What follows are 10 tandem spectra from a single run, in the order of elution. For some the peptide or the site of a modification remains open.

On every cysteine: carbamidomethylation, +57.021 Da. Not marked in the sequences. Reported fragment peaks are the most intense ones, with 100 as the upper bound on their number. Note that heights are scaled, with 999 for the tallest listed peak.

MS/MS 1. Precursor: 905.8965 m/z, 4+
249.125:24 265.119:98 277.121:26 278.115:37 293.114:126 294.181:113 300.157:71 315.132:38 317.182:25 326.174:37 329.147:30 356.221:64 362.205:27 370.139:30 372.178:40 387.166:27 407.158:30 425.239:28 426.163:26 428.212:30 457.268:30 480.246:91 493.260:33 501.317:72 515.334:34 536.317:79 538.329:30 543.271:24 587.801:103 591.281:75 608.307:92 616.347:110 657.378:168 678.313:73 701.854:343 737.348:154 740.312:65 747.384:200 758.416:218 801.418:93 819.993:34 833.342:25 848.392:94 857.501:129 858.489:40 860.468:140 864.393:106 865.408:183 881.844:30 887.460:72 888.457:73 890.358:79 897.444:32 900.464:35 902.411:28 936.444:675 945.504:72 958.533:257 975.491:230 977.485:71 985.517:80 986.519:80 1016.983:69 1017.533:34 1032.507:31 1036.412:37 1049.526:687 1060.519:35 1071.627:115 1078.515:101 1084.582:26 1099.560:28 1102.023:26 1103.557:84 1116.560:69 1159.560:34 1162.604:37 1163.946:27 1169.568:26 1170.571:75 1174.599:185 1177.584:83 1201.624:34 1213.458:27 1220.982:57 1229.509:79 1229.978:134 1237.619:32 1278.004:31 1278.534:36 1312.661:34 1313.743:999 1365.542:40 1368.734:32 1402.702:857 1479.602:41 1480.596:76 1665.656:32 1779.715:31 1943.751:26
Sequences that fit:
* YENEGVNHDGSYNWNYETGNNIIAQEQGEFK selected as M+1, probability 60%
* YENEGVNHDGSYNWNYETGNN(deam)IIAQEQGEFK, probability 20%
* YENEGVNHDGSYNWNYETGN(deam)NIIAQEQGEFK, probability 15%
Either deamidation, or the instrument picked a heavier isotope.
Annotation, assuming the first:
* 265.119 = a2
* 293.114 = b2
* 294.181 = y2
* 315.132 = int(EQG)
* 329.147 = int(AQE)
* 387.166 = int(TGNN)
* 407.158 = b3
* 480.246 = y4
* 591.281 = y5-NH3
* 608.307 = y5
* 737.348 = y6
* 833.342 = b14++
* 848.392 = y7-NH3
* 865.408 = y7
* 881.844 = b15-NH3++
* 890.358 = b15++
* 936.444 = y8
* 1032.507 = y9-NH3
* 1036.412 = b17++
* 1049.526 = y9
* 1162.604 = y10
* 1163.946 = b20-NH3++
* 1220.982 = b21-NH3++
* 1365.542 = b12
* 1479.602 = b13
* 1480.596 = b13 isotope
* 1665.656 = b14
* 1779.715 = b15

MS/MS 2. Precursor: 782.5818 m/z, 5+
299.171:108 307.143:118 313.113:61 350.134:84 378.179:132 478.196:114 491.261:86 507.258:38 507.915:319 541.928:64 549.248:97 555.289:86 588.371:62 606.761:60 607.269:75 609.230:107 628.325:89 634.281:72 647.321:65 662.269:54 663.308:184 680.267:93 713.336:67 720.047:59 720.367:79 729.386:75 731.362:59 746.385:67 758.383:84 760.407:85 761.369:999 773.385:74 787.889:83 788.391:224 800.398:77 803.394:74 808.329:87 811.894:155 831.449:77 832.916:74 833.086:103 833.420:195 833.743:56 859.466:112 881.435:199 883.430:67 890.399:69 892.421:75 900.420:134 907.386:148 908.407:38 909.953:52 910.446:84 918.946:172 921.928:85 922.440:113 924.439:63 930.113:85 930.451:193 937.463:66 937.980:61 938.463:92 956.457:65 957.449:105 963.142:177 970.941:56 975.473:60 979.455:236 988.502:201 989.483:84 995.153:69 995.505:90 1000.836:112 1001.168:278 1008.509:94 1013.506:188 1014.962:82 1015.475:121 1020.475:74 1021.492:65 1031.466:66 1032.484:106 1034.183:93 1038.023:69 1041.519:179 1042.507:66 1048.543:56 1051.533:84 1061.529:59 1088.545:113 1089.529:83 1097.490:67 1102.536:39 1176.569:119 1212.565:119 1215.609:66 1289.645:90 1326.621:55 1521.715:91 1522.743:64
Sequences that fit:
* GASDFMAQVIVLNHPGQIAN(deam)GYTPVLDCHTAHIACK selected as M+2, probability 90%
Annotation:
* 299.171 = int(AQV)
* 307.143 = y2
* 313.113 = b4-H2O
* 350.134 = int(SDF)
* 378.179 = y3
* 478.196 = b5
* 491.261 = y4
* 507.915 = y13+++
* 549.248 = y9++
* 606.761 = y10++
* 609.230 = b6
* 628.325 = y5
* 662.269 = b7-H2O
* 663.308 = y11++
* 680.267 = b7
* 761.369 = y13++
* 800.398 = y7
* 803.394 = y14-NH3++
* 808.329 = b8
* 811.894 = y14++
* 883.430 = b17++
* 892.421 = y24+++
* 907.386 = b9
* 921.928 = y16++
* 930.113 = y25+++
* 930.451 = y25+++ isotope
* 937.463 = y8
* 938.463 = y8 isotope
* 963.142 = y26+++
* 970.941 = y17-NH3++
* 979.455 = y17++
* 1000.836 = y27+++
* 1001.168 = y27+++ isotope
* 1014.962 = y18++
* 1020.475 = b10
* 1061.529 = b21++
* 1097.490 = y9
* 1102.536 = b11-NH3
* 1212.565 = y22++
* 1215.609 = b12-NH3
* 1521.715 = y13

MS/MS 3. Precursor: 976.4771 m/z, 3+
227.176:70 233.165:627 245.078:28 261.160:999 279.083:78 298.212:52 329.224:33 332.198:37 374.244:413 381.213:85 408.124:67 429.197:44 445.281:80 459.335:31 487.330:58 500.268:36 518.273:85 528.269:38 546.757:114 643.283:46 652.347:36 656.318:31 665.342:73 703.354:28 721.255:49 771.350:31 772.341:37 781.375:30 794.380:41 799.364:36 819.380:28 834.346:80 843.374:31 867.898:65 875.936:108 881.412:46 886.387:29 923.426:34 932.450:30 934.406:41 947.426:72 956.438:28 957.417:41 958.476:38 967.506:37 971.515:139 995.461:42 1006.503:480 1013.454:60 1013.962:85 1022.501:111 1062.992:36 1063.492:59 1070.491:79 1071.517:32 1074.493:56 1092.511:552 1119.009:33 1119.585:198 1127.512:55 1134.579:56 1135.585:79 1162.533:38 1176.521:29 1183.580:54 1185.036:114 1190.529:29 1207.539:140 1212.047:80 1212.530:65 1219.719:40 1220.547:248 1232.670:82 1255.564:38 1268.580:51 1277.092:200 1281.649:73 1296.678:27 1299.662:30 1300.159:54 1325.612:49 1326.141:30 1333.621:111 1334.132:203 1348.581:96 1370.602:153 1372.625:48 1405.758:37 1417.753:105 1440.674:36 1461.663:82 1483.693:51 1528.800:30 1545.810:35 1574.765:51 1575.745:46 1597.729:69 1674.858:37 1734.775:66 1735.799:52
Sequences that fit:
* LFILADEVYQHNIYDPNSEFHSFK selected as M+1, probability 99%
Annotation:
* 227.176 = int(IL)
* 233.165 = a2
* 245.078 = int(DE)
* 261.160 = b2
* 298.212 = int(ILA)
* 374.244 = b3
* 381.213 = y3
* 429.197 = int(LADE)
* 445.281 = int(FILA)
* 459.335 = a4
* 487.330 = b4
* 500.268 = y4-H2O
* 518.273 = y4
* 546.757 = y9++
* 665.342 = y5
* 794.380 = y6
* 799.364 = y13++
* 867.898 = y14++
* 881.412 = y7
* 923.426 = y15-NH3++
* 995.461 = y8
* 1013.454 = y16++
* 1013.962 = y16++ isotope
* 1062.992 = y17++
* 1063.492 = y17++ isotope
* 1074.493 = y9-H2O
* 1092.511 = y9
* 1119.009 = y18-NH3++
* 1127.512 = y18++
* 1176.521 = y19-NH3++
* 1185.036 = y19++
* 1190.529 = y10-NH3
* 1207.539 = y10
* 1212.047 = y20-NH3++
* 1220.547 = y20++
* 1268.580 = y21-NH3++
* 1277.092 = y21++
* 1333.621 = y22++
* 1334.132 = y22++ isotope
* 1370.602 = y11
* 1483.693 = y12
* 1597.729 = y13
* 1734.775 = y14

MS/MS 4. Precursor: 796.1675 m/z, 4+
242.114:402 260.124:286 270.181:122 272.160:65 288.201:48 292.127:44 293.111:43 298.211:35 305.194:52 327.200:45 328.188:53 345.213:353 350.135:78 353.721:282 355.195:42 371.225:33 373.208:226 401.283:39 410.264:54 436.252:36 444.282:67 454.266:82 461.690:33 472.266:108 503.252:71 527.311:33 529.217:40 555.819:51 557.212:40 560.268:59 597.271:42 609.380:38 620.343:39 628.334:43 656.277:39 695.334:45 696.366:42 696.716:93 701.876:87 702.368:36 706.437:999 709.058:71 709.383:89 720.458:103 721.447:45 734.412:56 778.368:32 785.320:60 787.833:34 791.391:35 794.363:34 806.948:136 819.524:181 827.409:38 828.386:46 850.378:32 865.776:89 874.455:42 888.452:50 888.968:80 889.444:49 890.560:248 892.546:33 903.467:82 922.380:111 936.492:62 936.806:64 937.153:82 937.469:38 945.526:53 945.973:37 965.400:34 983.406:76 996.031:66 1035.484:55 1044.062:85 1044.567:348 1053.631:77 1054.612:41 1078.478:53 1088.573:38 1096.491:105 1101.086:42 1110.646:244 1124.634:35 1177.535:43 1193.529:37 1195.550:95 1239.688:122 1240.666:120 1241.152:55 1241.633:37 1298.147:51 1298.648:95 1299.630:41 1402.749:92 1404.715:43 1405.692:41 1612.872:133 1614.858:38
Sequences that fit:
* TTGIVLDSSDGVSHTVPIYEGYALPHAILR, probability 75%
* anything else, probability 25%
Annotation:
* 242.114 = b3-H2O
* 260.124 = b3
* 270.181 = int(GIV)
* 272.160 = int(TGI)
* 288.201 = y2
* 292.127 = int(GYA)
* 293.111 = int(YE)
* 298.211 = int(AIL)
* 305.194 = y5++
* 328.188 = int(VLD)
* 345.213 = y6-NH3++
* 350.135 = int(YEG)
* 353.721 = y6++
* 355.195 = b4-H2O
* 373.208 = b4
* 401.283 = y3
* 410.264 = y7++
* 454.266 = b5-H2O
* 503.252 = int(PIYE)
* 527.311 = y9++
* 555.819 = y10++
* 560.268 = int(PIYEG)
* 609.380 = y5
* 620.343 = y11++
* 701.876 = y12++
* 706.437 = y6
* 806.948 = y14++
* 819.524 = y7
* 874.455 = b9
* 890.560 = y8
* 937.153 = y26+++
* 1053.631 = y9
* 1088.573 = y20-NH3++
* 1110.646 = y10
* 1239.688 = y11
* 1241.633 = y23++
* 1402.749 = y12
* 1612.872 = y14

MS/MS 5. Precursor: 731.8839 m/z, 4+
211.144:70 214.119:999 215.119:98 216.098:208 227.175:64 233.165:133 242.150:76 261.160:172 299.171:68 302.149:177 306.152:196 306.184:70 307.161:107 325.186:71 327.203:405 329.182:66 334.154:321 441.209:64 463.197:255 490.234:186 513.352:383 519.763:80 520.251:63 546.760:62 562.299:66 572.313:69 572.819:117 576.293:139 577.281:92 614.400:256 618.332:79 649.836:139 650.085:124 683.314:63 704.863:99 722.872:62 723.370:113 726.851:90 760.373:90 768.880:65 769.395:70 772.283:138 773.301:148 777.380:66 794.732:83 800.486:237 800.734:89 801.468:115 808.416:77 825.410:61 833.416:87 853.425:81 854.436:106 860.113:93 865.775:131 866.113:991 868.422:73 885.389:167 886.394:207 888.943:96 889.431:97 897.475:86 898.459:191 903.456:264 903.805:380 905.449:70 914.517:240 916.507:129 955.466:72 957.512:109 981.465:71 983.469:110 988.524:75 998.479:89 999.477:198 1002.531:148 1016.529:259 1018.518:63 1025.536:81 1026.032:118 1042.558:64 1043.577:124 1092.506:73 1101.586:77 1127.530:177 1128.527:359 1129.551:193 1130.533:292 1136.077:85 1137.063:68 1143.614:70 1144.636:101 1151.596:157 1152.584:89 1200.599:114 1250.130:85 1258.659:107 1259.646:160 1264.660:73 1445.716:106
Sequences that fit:
* MLREELMLLQEQGSYVGEVVKPMDK selected as M+2, probability 80%
* MLREELMLLQ(deam)EQGSYVGEVVKPMDK selected as M+1, probability 10%
Either deamidation, or the instrument picked a heavier isotope.
Annotation, assuming the first:
* 490.234 = y4
* 618.332 = y5
* 704.863 = y13++
* 760.373 = y14-NH3++
* 768.880 = y14++
* 777.380 = b13-H2O++
* 833.416 = y15++
* 888.943 = y16-NH3++
* 903.456 = b7
* 1002.531 = y9
* 1016.529 = b8
* 1101.586 = y10
* 1264.660 = y11

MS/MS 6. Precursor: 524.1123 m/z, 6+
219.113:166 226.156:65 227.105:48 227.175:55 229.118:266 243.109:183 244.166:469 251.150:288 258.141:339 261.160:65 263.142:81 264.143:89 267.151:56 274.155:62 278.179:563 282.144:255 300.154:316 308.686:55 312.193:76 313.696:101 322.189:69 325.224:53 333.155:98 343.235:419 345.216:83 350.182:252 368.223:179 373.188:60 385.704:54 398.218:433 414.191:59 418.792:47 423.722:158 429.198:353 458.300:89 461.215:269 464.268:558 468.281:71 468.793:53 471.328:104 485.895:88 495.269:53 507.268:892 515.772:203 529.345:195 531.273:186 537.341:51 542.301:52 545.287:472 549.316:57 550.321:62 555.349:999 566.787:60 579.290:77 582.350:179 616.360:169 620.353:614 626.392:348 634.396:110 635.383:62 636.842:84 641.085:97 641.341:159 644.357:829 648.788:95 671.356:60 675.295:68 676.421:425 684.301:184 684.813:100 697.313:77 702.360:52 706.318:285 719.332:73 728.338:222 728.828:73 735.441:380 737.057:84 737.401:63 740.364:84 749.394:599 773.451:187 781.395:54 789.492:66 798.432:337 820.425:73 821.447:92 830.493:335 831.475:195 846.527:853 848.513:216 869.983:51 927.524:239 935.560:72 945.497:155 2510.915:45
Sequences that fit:
* AFNQVEIKPEMIGHYLGEFSLTYKPVK selected as M+1, probability 90%
Annotation:
* 219.113 = b2
* 325.224 = y3-H2O
* 333.155 = b3
* 343.235 = y3
* 368.223 = y6++
* 461.215 = b4
* 468.281 = y8++
* 471.328 = y4
* 634.396 = y5
* 735.441 = y6
* 737.057 = y19+++
* 848.513 = y7
* 935.560 = y8

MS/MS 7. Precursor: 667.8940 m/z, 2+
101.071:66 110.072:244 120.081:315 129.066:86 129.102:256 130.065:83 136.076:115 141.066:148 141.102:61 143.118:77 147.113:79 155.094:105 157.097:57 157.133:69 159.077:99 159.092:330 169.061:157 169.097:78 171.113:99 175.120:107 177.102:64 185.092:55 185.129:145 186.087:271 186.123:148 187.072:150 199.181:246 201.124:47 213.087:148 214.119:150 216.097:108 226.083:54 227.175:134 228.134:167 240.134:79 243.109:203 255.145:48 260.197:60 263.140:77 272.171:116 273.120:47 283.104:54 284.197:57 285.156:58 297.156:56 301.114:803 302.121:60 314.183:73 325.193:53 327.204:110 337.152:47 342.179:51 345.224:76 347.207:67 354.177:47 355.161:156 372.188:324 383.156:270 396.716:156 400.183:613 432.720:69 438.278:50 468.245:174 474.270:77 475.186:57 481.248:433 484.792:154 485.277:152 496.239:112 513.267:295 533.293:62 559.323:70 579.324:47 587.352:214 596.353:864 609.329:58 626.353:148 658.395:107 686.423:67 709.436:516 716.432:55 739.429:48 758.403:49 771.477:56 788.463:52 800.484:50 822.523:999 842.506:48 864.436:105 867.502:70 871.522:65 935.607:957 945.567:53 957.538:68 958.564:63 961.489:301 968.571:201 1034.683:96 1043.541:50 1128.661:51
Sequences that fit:
* NAN(deam)VIIIPAGVPR, probability 80%
* N(deam)ANVIIIPAGVPR, probability 20%
These differ only in where the modification sits.
Annotation, assuming the first:
* 101.071 = int(AG-CO)
* 129.066 = int(AG)
* 129.102 = int(GV-CO)
* 141.102 = int(PA-CO)
* 157.097 = int(GV)
* 159.077 = int(AN(deam)-CO)
* 169.061 = b2-NH3
* 169.097 = int(PA)
* 175.120 = y1
* 186.087 = b2
* 187.072 = int(AN(deam))
* 199.181 = int(II-CO)
* 227.175 = int(II)
* 228.134 = int(AGV)
* 255.145 = y2-NH3
* 272.171 = y2
* 273.120 = a3
* 283.104 = b3-H2O
* 301.114 = b3
* 372.188 = a4
* 383.156 = b4-NH3
* 400.183 = b4
* 496.239 = b5-NH3
* 513.267 = b5
* 579.324 = y6-NH3
* 596.353 = y6
* 609.329 = b6-NH3
* 626.353 = b6
* 709.436 = y7
* 739.429 = b7
* 822.523 = y8
* 935.607 = y9
* 1034.683 = y10

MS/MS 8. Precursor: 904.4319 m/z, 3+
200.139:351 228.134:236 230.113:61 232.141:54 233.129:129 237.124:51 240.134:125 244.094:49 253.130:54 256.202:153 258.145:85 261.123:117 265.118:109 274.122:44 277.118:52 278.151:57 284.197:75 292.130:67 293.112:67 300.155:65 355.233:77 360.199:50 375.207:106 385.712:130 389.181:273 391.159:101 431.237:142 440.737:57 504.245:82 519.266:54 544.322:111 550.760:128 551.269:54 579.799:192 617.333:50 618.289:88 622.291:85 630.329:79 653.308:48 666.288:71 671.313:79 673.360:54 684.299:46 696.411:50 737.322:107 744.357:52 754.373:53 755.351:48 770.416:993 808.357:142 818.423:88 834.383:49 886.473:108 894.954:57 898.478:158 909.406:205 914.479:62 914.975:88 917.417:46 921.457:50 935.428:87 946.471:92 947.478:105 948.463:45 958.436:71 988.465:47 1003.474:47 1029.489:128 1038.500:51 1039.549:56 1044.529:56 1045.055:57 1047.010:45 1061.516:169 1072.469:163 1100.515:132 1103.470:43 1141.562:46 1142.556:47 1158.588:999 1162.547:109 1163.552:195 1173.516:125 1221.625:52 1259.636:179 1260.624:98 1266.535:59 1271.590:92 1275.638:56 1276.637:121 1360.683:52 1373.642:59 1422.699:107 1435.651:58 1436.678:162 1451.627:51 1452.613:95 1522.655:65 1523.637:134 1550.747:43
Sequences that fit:
* NIFENPGWTTQYTPYQPEIAQGR selected as M+1, probability 95%
Annotation:
* 200.139 = a2
* 228.134 = b2
* 230.113 = int(TQ)
* 232.141 = y2
* 233.129 = int(PY-CO)
* 237.124 = int(YT-CO)
* 244.094 = int(EN)
* 261.123 = int(PY)
* 265.118 = int(YT)
* 277.118 = int(FE)
* 292.130 = int(QY)
* 360.199 = y3
* 375.207 = b3
* 385.712 = y7++
* 389.181 = int(WTT)
* 391.159 = int(FEN)
* 431.237 = y4
* 440.737 = y8-H2O++
* 504.245 = b4
* 544.322 = y5
* 579.799 = y10++
* 618.289 = b5
* 630.329 = y11++
* 671.313 = int(PGWTTQ)
* 673.360 = y6
* 770.416 = y7
* 898.478 = y8
* 958.436 = b8
* 1038.500 = y18-NH3++
* 1047.010 = y18++
* 1141.562 = y10-NH3
* 1142.556 = y10-NH3 isotope
* 1158.588 = y10
* 1259.636 = y11
* 1422.699 = y12
* 1550.747 = y13

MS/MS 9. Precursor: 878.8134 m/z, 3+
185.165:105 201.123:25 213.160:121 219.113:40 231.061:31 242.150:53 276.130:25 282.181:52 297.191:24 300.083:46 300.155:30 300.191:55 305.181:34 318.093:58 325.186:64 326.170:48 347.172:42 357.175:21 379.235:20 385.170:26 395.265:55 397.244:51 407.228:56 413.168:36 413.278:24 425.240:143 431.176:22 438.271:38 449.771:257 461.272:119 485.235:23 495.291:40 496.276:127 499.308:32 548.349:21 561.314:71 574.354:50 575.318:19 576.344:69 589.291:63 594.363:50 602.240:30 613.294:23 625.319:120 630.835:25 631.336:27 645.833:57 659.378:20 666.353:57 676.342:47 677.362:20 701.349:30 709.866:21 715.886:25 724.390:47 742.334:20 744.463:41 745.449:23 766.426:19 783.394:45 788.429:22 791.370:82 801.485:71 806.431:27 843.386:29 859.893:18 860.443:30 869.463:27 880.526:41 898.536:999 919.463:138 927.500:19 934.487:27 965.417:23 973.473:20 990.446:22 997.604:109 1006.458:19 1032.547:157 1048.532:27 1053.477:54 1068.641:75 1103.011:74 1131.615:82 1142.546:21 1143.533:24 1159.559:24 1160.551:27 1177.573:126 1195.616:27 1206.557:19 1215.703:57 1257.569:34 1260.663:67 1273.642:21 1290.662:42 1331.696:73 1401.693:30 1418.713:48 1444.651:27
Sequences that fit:
* IVSLYTEQNELQFAVPGGLIGVGTK selected as M+1, probability 99%
Annotation:
* 185.165 = a2
* 201.123 = int(SL)
* 213.160 = b2
* 219.113 = int(FA)
* 242.150 = int(LQ)
* 282.181 = b3-H2O
* 300.191 = b3
* 305.181 = y3
* 325.186 = int(AVPG)
* 347.172 = int(QFA)
* 357.175 = int(NEL)
* 395.265 = b4-H2O
* 413.278 = b4
* 438.271 = int(PGGLI)
* 449.771 = y10++
* 461.272 = y5
* 485.235 = int(QNEL)
* 495.291 = int(PGGLIG)
* 499.308 = y11++
* 574.354 = y6
* 576.344 = b5
* 659.378 = b6-H2O
* 744.463 = y8
* 801.485 = y9
* 806.431 = b7
* 880.526 = y10-H2O
* 898.536 = y10
* 934.487 = b8
* 997.604 = y11
* 1048.532 = b9
* 1068.641 = y12
* 1159.559 = b10-H2O
* 1160.551 = b10-NH3
* 1177.573 = b10
* 1215.703 = y13
* 1260.663 = y24++
* 1273.642 = b11-NH3
* 1290.662 = b11
* 1401.693 = b12-NH3
* 1418.713 = b12

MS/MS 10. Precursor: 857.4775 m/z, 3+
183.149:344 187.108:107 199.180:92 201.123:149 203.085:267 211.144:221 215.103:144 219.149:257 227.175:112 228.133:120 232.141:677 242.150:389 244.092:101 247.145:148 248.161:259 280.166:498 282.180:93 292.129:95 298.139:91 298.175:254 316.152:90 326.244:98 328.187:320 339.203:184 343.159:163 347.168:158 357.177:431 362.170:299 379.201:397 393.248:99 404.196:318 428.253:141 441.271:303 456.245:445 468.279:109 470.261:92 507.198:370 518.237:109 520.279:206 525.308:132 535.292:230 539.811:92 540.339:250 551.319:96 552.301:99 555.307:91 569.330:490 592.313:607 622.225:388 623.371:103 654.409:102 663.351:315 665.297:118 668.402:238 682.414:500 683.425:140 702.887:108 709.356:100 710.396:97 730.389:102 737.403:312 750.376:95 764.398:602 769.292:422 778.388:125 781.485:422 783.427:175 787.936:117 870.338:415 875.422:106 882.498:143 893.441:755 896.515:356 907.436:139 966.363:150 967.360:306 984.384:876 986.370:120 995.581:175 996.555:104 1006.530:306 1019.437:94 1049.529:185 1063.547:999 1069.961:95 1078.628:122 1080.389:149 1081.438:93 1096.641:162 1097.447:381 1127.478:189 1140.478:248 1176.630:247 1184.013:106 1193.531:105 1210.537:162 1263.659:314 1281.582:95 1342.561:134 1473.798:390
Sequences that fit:
* IQDVLLVDVTPLSLGIETAGGVMTK selected as M+1, probability 99%
Annotation:
* 183.149 = int(PL-CO)
* 187.108 = int(DV-CO)
* 199.180 = int(LL-CO)
* 201.123 = int(VT)
* 211.144 = int(PL)
* 215.103 = int(DV)
* 227.175 = int(LL)
* 242.150 = b2
* 244.092 = int(QD)
* 248.161 = y2
* 280.166 = int(VTP-H2O)
* 298.139 = int(DVT-H2O)
* 298.175 = int(VTP)
* 316.152 = int(DVT)
* 326.244 = int(VLL)
* 328.187 = int(DVL)
* 343.159 = int(QDV)
* 357.177 = b3
* 362.170 = y3-NH3
* 379.201 = y3
* 428.253 = a4
* 441.271 = int(DVLL)
* 456.245 = b4
* 468.279 = int(PLSLG)
* 535.292 = y5
* 551.319 = b5-H2O
* 552.301 = b5-NH3
* 569.330 = b5
* 592.313 = y6
* 663.351 = y7
* 682.414 = b6
* 737.403 = y15++
* 764.398 = y8
* 781.485 = b7
* 787.936 = y16++
* 875.422 = y9-H2O
* 893.441 = y9
* 896.515 = b8
* 995.581 = b9
* 1006.530 = y10
* 1063.547 = y11
* 1176.630 = y12
* 1263.659 = y13
* 1473.798 = y15

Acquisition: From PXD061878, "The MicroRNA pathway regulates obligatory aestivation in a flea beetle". The biological source of the sample is Psylliodes chrysocephalus. Conditions of this sample: material: whole body, adult females (pool of 4). The protease here was trypsin. Which instrument and fragmentation? Q Exactive and HCD.